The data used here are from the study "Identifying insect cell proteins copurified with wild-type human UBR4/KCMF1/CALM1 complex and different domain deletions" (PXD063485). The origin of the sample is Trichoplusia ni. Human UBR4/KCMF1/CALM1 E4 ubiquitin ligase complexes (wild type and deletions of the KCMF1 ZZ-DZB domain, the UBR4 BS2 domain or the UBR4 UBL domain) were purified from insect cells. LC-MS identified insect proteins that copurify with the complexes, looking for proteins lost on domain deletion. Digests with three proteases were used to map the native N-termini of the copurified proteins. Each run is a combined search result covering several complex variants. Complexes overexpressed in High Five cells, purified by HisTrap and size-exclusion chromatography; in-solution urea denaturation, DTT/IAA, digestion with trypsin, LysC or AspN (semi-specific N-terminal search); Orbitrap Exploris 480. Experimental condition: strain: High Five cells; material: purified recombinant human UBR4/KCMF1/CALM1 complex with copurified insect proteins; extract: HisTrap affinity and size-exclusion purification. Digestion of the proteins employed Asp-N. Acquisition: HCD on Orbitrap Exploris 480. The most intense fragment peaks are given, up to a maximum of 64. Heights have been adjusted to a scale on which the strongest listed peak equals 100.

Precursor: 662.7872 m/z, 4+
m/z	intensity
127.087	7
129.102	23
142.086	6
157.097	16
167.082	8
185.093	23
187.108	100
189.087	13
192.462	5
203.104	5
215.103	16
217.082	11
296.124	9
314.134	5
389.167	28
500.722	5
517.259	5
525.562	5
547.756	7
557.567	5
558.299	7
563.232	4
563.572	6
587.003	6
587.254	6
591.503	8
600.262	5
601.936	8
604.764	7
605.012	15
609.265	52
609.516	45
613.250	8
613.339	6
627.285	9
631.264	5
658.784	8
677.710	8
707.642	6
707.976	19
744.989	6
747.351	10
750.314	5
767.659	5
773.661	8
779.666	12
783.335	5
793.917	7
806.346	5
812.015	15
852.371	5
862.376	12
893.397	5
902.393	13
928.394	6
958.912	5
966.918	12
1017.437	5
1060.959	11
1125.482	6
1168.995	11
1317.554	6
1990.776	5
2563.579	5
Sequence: DVPSESTETEEKTESHDTEKPSDA
How sure: almost certain
Close rivals: n/a
PTMs: none | Theoretical neutral mass: 2647.1257 Da | Precursor mass error: -2.3 ppm | Intensity explained: 65% | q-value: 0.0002 | Organism: Trichoplusia ni
Peaks accounted for:
* 157.10 = internal PS-28
* 167.08 = internal PS-18
* 185.09 = internal PS
* 187.11 = a2
* 189.09 = internal ST
* 215.10 = b2
* 217.08 = internal SE
* 296.12 = internal PSE-18
* 314.13 = internal PSE
* 389.17 = y4
* 517.26 = y5
* 601.94 = y16^3
* 609.27 = y22^4
* 609.52 = y22^4 M+1
* 658.78 = y12^2
* 707.64 = y19^3
* 747.35 = y7
* 779.67 = y21^3
* 812.02 = y22^3
* 862.38 = y8
* 893.40 = y16-18^2
* 902.39 = y16^2
* 928.39 = b9-18
* 966.92 = y17^2
* 1017.44 = y18^2
* 1060.96 = y19^2
* 1125.48 = y20^2
* 1169.00 = y21^2